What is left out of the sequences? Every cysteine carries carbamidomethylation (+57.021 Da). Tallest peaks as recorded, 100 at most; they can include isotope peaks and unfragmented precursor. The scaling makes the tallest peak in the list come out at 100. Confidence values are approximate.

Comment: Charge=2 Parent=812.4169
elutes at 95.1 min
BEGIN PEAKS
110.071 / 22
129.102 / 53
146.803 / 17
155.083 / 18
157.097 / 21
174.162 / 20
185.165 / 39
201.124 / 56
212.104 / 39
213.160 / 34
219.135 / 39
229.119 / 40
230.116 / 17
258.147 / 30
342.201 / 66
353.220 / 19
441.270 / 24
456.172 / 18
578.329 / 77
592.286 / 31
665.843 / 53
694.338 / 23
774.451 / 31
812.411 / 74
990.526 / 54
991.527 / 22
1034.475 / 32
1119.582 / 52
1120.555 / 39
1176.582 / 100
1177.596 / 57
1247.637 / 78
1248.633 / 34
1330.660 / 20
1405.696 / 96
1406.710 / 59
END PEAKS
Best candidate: DLLVHPVTDEGATGVT, 0.99
PTMs: none | Elemental formula: C70H114N18O26 | Calculated mass: 1622.8152 Da | Bond coverage: 10 of 15 | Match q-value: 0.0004 | Species: Danio rerio | Neutral mass: 1622.819 Da | Order not fixed by the main ion series: D1-L2, P6-V7, T8-D9, T13-G14, V15-T16
Peak assignments: y2+ = 219.135, y12++ = 592.286, b2+ = 229.119, b3+ = 342.201, b4+ = 441.270, b5+ = 578.329, b7+ = 774.451, b9+ = 990.526, b10+ = 1119.582, b11+ = 1176.582, b12+ = 1247.637, b14+ = 1405.696, y3-H2O+ = 258.147, b13-H2O+ = 1330.660, b13-H2O++ = 665.843, b14-H2O++ = 694.338, a2+ = 201.124, precursor++ = 812.411, internal-GV-CO = 129.102, internal-GV = 157.097, internal-LV-CO = 185.165, internal-LV = 213.160, immonium H = 110.071, b9+ isotope = 991.527, b12+ isotope = 1248.633, b14+ isotope = 1406.710

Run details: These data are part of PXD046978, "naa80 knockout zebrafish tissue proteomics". Derived from Danio rerio. Recorded for this sample: material: gut; genotype: wild type. Peptides were produced with trypsin as the protease. Fragmentation: HCD; instrument: Orbitrap Exploris 480.